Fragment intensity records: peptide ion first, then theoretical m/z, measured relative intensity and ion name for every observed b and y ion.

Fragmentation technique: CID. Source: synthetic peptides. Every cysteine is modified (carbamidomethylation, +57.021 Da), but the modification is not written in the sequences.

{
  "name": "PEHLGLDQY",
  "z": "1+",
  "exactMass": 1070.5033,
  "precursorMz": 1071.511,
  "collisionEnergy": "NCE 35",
  "peak_list": [[364.162, 5, "b3"], [477.246, 19, "b4"], [534.267, 11, "b5"], [595.272, 2, "y5"], [647.351, 43, "b6"], [708.356, 22, "y6"], [762.378, 100, "b7"], [845.415, 95, "y7"], [890.437, 95, "b8"], [974.458, 4, "y8"]]
}

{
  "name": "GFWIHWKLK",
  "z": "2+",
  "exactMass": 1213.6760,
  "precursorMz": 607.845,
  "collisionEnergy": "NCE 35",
  "peak_list": [[205.097, 3, "b2"], [260.197, 21, "y2"], [356.219, 7, "y5(2+)"], [388.292, 14, "y3"], [391.176, 48, "b3"], [504.261, 17, "b4"], [505.800, 79, "y7(2+)"], [534.793, 24, "b8(2+)"], [574.371, 59, "y4"], [579.335, 48, "y8(2+)"], [641.319, 38, "b5"], [711.430, 100, "y5"], [824.514, 48, "y6"], [827.399, 31, "b6"], [955.494, 24, "b7"], [1010.593, 17, "y7"], [1068.578, 45, "b8"]]
}

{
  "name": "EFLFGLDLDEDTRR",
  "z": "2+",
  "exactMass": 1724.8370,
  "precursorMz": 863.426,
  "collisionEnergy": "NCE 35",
  "peak_list": [[277.118, 11, "b2"], [390.202, 16, "b3"], [432.268, 55, "y3"], [452.728, 68, "y7(2+)"], [510.241, 13, "y8(2+)"], [537.271, 5, "b4"], [547.295, 26, "y4"], [566.783, 13, "y9(2+)"], [594.292, 8, "b5"], [595.294, 29, "y10(2+)"], [668.828, 34, "y11(2+)"], [676.337, 92, "y5"], [707.376, 32, "b6"], [725.370, 39, "y12(2+)"], [776.370, 11, "b13(2+)"], [791.364, 16, "y6"], [798.904, 92, "y13(2+)"], [822.403, 61, "b7"], [904.448, 100, "y7"], [935.487, 11, "b8"], [1019.475, 16, "y8"], [1050.514, 26, "b9"], [1132.559, 5, "y9"], [1179.557, 5, "b10"], [1189.581, 11, "y10"], [1294.584, 16, "b11"], [1336.649, 3, "y11"], [1551.733, 24, "b13"]]
}

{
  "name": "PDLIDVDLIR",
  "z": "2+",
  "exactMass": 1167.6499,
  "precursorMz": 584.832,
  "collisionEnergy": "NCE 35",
  "peak_list": [[175.119, 2, "y1"], [213.087, 26, "b2"], [288.203, 3, "y2"], [326.171, 39, "b3"], [401.287, 13, "y3"], [439.255, 18, "b4"], [516.314, 20, "y4"], [536.306, 4, "y9(2+)"], [554.282, 19, "b5"], [615.382, 26, "y5"], [653.350, 6, "b6"], [730.409, 100, "y6"], [768.377, 7, "b7"], [843.493, 50, "y7"], [881.461, 3, "b8"], [956.578, 34, "y8"], [994.546, 3, "b9"], [1071.604, 11, "y9"]]
}

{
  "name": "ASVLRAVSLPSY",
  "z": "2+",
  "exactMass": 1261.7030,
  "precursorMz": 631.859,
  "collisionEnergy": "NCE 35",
  "peak_list": [[269.113, 3, "y2"], [366.166, 65, "y3"], [479.250, 8, "y4"], [497.806, 2, "b10(2+)"], [527.330, 2, "b5"], [541.322, 5, "b11(2+)"], [566.282, 7, "y5"], [598.367, 1, "b6"], [697.436, 22, "b7"], [784.468, 10, "b8"], [892.489, 1, "y8"], [897.552, 100, "b9"]]
}

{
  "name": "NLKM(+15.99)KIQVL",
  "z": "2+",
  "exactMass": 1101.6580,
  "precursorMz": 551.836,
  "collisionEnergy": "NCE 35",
  "peak_list": [[228.134, 27, "b2"], [231.170, 13, "y2"], [252.136, 7, "b4(2+)"], [356.229, 8, "b3"], [359.229, 12, "y3"], [372.725, 7, "b6(2+)"], [436.755, 30, "b7(2+)"], [438.273, 87, "y7(2+)"], [472.313, 52, "y4"], [486.289, 100, "b8(2+)"], [494.815, 27, "y8(2+)"], [503.265, 10, "b4"], [600.408, 12, "y5"], [631.360, 10, "b5"], [744.444, 88, "b6"], [747.443, 42, "y6"], [872.502, 18, "b7"], [875.538, 37, "y7"], [971.571, 2, "b8"]]
}

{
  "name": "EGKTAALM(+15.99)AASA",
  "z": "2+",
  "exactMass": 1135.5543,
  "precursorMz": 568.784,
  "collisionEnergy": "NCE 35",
  "peak_list": [[177.087, 22, "y2"], [187.071, 3, "b2"], [248.124, 5, "y3"], [315.166, 4, "b3"], [319.161, 12, "y4"], [409.707, 3, "b8(2+)"], [416.214, 4, "b4"], [445.226, 20, "b9(2+)"], [466.197, 59, "y5"], [475.752, 4, "y10(2+)"], [480.745, 70, "b10(2+)"], [487.251, 16, "b5"], [504.263, 7, "y11(2+)"], [524.261, 100, "b11(2+)"], [558.288, 13, "b6"], [579.281, 17, "y6"], [650.318, 12, "y7"], [671.372, 30, "b7"], [721.355, 3, "y8"], [818.408, 22, "b8"], [822.403, 7, "y9"], [889.445, 9, "b9"], [950.498, 1, "y10"], [960.482, 50, "b10"]]
}

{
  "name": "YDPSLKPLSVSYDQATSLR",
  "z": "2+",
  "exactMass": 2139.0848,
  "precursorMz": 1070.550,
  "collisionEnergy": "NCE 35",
  "peak_list": [[576.266, 4, "b5"], [675.378, 5, "y6"], [782.920, 4, "y14(2+)"], [931.505, 100, "y17(2+)"], [1040.501, 6, "y9"], [1139.569, 2, "y10"], [1187.631, 2, "b11"], [1226.601, 3, "y11"], [1436.738, 33, "y13"], [1465.721, 2, "b13"], [1564.833, 2, "y14"]]
}

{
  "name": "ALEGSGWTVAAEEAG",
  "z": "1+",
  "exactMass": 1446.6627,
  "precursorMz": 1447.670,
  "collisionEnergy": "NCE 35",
  "peak_list": [[646.304, 2, "y7"], [701.325, 5, "b7"], [747.352, 7, "y8"], [802.373, 6, "b8"], [901.441, 25, "b9"], [933.431, 3, "y9"], [972.479, 24, "b10"], [990.453, 2, "y10"], [1043.516, 32, "b11"], [1134.506, 9, "y12"], [1172.558, 54, "b12"], [1263.549, 9, "y13"], [1301.601, 61, "b13"], [1372.638, 100, "b14"]]
}

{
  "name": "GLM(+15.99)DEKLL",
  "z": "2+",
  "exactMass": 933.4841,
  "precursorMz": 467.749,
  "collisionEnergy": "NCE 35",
  "peak_list": [[132.102, 1, "y1"], [171.113, 9, "b2"], [245.186, 15, "y2"], [318.148, 7, "b3"], [345.660, 3, "b6(2+)"], [373.281, 7, "y3"], [382.697, 100, "y6(2+)"], [402.202, 33, "b7(2+)"], [433.175, 5, "b4"], [439.239, 15, "y7(2+)"], [502.324, 6, "y4"], [562.218, 10, "b5"], [617.350, 32, "y5"], [690.313, 18, "b6"], [764.386, 43, "y6"], [803.397, 81, "b7"]]
}

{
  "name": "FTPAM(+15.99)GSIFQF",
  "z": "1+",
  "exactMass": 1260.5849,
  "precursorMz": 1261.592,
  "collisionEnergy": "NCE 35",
  "peak_list": [[564.249, 1, "b5"], [621.270, 1, "b6"], [698.351, 1, "y6"], [708.302, 2, "b7"], [821.386, 14, "b8"], [845.386, 6, "y7"], [968.455, 11, "b9"], [1013.476, 100, "y9"], [1096.513, 37, "b10"], [1114.524, 3, "y10"]]
}

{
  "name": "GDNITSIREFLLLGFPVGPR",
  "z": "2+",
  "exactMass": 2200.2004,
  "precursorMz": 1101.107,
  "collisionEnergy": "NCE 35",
  "peak_list": [[525.314, 3, "y5"], [672.383, 2, "y6"], [729.404, 6, "y7"], [750.938, 1, "y13(2+)"], [807.480, 3, "y14(2+)"], [842.488, 6, "y8"], [850.996, 2, "y15(2+)"], [857.448, 2, "b8"], [901.520, 2, "y16(2+)"], [955.572, 7, "y9"], [958.062, 3, "y17(2+)"], [965.525, 12, "b18(2+)"], [986.490, 3, "b9"], [1014.052, 2, "b19(2+)"], [1015.083, 100, "y18(2+)"], [1068.656, 16, "y10"], [1072.597, 8, "y19(2+)"], [1133.559, 1, "b10"], [1215.725, 7, "y11"], [1246.643, 4, "b11"], [1344.767, 7, "y12"], [1359.727, 3, "b12"], [1472.811, 4, "b13"], [1529.832, 4, "b14"], [1676.901, 7, "b15"], [1700.985, 1, "y15"], [1873.022, 2, "b17"]]
}